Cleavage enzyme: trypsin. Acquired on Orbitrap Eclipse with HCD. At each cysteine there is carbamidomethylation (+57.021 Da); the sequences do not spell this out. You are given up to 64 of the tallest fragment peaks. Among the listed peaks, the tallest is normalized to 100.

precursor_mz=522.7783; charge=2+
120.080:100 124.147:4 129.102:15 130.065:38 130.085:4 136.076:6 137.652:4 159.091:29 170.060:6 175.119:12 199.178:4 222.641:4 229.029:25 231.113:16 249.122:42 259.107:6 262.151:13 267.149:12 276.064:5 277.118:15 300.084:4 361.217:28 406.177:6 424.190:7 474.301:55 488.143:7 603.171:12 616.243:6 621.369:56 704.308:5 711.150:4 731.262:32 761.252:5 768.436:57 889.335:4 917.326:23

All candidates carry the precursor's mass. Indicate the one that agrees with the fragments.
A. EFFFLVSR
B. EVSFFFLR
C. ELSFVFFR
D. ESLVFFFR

Option A, EFFFLVSR. b and y ion matches: 8 for A, 1 for B, 1 for C and 1 for D.

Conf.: almost certain
What each peak is:
175.119 → y1
262.151 → y2
361.217 → y3
474.301 → y4
621.369 → y5
768.436 → y6
277.118 → b2
424.190 → b3
259.107 → b2-H2O
406.177 → b3-H2O
249.122 → a2
120.080 → immonium F